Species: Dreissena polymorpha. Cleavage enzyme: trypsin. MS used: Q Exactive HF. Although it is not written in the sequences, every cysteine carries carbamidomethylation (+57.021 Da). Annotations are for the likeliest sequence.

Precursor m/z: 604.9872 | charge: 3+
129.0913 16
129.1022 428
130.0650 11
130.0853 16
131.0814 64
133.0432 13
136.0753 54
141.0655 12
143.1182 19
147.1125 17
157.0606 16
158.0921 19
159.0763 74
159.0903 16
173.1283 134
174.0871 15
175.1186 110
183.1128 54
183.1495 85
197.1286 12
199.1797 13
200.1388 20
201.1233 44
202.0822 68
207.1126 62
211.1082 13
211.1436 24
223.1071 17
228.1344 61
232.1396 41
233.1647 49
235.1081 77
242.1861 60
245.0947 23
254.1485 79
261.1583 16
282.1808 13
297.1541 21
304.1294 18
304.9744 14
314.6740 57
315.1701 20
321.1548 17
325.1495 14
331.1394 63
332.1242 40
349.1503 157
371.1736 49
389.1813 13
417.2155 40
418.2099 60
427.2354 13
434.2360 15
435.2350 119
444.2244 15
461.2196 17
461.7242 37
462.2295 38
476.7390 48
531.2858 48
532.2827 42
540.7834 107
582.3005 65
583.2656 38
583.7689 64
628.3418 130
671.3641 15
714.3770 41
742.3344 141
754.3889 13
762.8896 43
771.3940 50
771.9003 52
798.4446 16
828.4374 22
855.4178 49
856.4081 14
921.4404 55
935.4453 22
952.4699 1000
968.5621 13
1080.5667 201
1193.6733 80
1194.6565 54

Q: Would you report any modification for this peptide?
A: No.

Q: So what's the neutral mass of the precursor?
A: The value is 1811.940 Da, the product of (m/z − 1.00728) and 3.

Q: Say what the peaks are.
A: 131.0814 = a2, 133.0432 = immonium C(cam), 136.0753 = immonium Y, 141.0655 = b2-18, 158.0921 = y1-17, 159.0763 = b2, 173.1283 = internal-SL-28, 174.0871 = internal-NS-28, 175.1186 = y1, 183.1128 = internal-SL-18, 183.1495 = internal-PI-28, 200.1388 = internal-LN-28, 201.1233 = internal-SL, 202.0822 = internal-NS, 207.1126 = internal-SF-28, 211.1436 = internal-PI, 228.1344 = internal-LN, 233.1647 = internal-FI-28, 235.1081 = internal-SF, 242.1861 = internal-IK, 254.1485 = b3-18, 261.1583 = internal-FI, 321.1548 = y2-17, 331.1394 = internal-NSF-18, 349.1503 = internal-NSF, 371.1736 = internal-PIC, 418.2099 = y3-17, 435.2350 = y3, 476.7390 = y7^2, 540.7834 = y8^2, 582.3005 = y4, 714.3770 = y11^2, 742.3344 = y5, 762.8896 = y12-17^2, 771.3940 = y12^2, 771.9003 = y12^2 13C, 855.4178 = y6, 935.4453 = y7-17, 952.4699 = y7, 1080.5667 = y8

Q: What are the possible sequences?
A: ASLNSFIKPICFPYR
Match probability: 99%

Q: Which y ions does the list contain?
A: y1, y3, y4, y5, y6, y7, y8, y11 and y12.

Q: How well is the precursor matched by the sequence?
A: Error +0.3 ppm vs. calculated m/z 604.9870.

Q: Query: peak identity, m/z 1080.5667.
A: Peak m/z 1080.5667 -> y8: the last 8 residues (KPICFPYR), charge 1+.

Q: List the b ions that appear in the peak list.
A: b2.